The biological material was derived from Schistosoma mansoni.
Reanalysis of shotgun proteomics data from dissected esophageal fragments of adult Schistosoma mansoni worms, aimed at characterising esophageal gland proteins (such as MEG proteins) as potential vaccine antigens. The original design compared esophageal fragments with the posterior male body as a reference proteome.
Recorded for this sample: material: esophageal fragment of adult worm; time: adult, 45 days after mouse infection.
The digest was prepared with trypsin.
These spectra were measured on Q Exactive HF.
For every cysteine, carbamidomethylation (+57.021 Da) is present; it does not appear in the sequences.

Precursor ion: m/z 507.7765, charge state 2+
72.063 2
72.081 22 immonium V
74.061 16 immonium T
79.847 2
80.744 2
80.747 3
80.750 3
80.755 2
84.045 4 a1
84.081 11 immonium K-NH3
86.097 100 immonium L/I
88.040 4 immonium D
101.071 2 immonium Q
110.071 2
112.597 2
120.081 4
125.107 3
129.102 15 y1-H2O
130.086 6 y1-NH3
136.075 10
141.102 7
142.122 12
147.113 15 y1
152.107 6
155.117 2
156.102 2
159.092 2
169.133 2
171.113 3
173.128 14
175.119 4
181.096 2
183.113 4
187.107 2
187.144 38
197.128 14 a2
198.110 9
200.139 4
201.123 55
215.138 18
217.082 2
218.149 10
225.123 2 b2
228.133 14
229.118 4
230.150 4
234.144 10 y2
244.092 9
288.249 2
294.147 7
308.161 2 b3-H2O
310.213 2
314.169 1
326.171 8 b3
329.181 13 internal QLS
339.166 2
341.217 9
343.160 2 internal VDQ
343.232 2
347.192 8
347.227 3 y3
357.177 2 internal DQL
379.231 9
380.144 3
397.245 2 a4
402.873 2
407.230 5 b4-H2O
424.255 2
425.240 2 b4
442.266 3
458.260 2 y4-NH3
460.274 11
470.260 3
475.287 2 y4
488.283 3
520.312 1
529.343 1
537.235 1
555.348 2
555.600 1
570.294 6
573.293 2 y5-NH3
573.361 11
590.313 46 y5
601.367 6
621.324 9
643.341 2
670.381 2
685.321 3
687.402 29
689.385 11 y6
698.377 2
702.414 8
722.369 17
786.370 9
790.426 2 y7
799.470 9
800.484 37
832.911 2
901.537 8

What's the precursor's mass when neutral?
Applying (m/z − 1.00728) × 2 yields 1013.538 Da.

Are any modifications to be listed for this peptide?
Yes, namely cyclisation to pyroglutamate on the N-terminus.

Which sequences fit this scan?
[Gln->pyro-Glu]-QLTVDQLSK
Estimated confidence: 99%
Looks chimeric with: LTINILEAK [z=2] - 215.138: b2, 218.149: y2, 347.192: y3, 442.266: b4, 460.274: y4, 555.348: b5, 573.361: y5, 687.402: y6, 800.484: y7, 901.537: y8